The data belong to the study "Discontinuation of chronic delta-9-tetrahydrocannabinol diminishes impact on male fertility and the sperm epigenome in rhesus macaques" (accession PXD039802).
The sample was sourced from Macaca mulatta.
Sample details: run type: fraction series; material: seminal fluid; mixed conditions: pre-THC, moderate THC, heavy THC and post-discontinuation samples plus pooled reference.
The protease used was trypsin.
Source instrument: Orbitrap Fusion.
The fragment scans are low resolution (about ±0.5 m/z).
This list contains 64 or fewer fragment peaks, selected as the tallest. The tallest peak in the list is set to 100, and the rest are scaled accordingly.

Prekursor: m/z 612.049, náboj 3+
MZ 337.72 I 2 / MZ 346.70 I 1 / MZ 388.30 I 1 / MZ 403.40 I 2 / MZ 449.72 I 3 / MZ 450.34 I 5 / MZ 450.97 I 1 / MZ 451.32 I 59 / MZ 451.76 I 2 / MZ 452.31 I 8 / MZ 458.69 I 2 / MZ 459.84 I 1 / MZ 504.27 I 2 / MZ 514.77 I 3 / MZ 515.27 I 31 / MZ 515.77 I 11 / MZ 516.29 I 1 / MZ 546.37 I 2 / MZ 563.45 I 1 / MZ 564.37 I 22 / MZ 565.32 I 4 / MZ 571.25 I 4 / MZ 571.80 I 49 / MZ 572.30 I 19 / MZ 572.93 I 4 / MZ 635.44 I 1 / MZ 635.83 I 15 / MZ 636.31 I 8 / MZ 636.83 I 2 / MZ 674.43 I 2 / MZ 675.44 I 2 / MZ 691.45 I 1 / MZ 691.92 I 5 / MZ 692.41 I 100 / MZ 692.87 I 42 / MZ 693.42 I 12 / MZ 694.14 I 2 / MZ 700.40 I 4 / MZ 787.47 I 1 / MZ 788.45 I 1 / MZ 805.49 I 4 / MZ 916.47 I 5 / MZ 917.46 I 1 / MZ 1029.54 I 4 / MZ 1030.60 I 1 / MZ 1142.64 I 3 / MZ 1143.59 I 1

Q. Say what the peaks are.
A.
403.40 y4(2+)
449.72 b6-H2O(2+)
451.32 y1
458.69 b6(2+)
504.27 b2
515.27 b7(2+)
564.37 y2
565.32 y2 iso1
571.80 b8(2+)
635.83 b9(2+)
692.41 y3
692.87 b10(2+)
700.40 b4
805.49 y4
916.47 b6
917.46 b6 iso1
1029.54 b7
1030.60 b7 iso1
1142.64 b8
1143.59 b8 iso1

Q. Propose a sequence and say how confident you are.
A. [TMTpro]-AQPVSEILQLK[TMTpro]
Estimated confidence: 0.99
Other possibilities: nothing close